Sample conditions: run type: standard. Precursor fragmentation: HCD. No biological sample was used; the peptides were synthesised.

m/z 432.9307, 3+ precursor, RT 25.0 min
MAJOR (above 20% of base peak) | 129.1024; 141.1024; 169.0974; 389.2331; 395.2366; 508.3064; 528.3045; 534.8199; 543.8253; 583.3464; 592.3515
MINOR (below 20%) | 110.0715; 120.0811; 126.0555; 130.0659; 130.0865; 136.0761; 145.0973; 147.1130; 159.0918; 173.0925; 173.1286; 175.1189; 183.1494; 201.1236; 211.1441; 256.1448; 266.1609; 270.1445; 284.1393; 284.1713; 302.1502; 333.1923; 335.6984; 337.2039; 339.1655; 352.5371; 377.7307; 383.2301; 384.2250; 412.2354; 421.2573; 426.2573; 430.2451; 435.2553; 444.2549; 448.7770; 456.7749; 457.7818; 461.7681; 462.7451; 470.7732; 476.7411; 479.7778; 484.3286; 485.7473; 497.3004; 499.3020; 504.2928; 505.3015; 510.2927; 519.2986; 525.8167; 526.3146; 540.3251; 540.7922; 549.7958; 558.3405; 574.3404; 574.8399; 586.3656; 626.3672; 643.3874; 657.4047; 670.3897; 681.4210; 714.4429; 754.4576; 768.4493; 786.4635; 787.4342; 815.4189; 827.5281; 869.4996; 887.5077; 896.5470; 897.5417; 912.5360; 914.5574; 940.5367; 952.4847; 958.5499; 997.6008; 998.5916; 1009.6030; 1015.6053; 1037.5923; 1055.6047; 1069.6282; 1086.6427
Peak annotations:
129.1024: y1-H2O
130.0865: y1-NH3
141.1024: PA-CO internal
145.0973: AT-CO internal
147.1130: y1
159.0918: immonium W
169.0974: PA internal
173.0925: AT internal
173.1286: SL-CO internal
183.1494: a2
201.1236: SL internal
211.1441: b2
256.1448: PW-CO internal
270.1445: PAT internal
284.1393: PW internal
333.1923: y2
383.2301: b4
395.2366: y10+++
412.2354: y3-H2O
430.2451: y3
448.7770: y7-H2O++
457.7818: y7++
499.3020: y8-H2O++
508.3064: y8++
534.8199: y9-H2O++
543.8253: y9++
558.3405: y4
583.3464: b6
592.3515: y10++
626.3672: PATSLR internal
714.4429: y5
827.5281: y6
896.5470: y7-H2O
914.5574: y7
997.6008: y8-H2O
1015.6053: y8
1086.6427: y9
Peptide: LPATSLRKPWK [0.99]
Measured neutral mass: 1295.770 Da
Residues whose order the peaks leave open: none